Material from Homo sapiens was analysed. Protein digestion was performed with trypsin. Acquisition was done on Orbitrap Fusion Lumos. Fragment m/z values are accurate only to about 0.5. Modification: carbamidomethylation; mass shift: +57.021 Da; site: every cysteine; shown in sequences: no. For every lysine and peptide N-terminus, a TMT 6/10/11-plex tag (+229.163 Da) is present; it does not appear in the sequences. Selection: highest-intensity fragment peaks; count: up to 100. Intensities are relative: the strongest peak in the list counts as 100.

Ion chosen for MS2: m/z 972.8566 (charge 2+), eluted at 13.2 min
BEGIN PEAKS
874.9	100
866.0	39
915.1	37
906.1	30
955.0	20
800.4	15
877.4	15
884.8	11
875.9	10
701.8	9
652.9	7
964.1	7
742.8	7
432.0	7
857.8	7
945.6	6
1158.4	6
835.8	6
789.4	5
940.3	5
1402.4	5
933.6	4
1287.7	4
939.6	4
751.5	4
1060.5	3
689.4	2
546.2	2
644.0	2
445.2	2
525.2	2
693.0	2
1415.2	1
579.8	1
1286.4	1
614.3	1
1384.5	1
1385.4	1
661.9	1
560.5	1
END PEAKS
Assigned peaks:
  432.0 b2
  445.2 y5-H3PO4
  546.2 b3
  652.9 b10-H3PO4++
  689.4 y7-H3PO4
  701.8 b10++
  789.4 b5
  800.4 b12-H3PO4++
  835.8 b13-H3PO4++
  884.8 b13++
  1060.5 b8-H3PO4
  1158.4 b8
  1384.5 b10-H2O
  1402.4 b10
Peptide call: SDNSRS(ph)SDEDS(ph)QATG
Conf.: 0.45
Alternative assignments: SDNSRSS(ph)DEDS(ph)QATG, probability 0.40; SDNS(ph)RSSDEDS(ph)QATG, probability 0.10
These differ only in where the modification sits.
Protein match: Solute carrier family 23 member 2 (SLC23A2, Q9UGH3)
Protein positions: 636-650
Species: Homo sapiens
Measured neutral mass: 1943.699 Da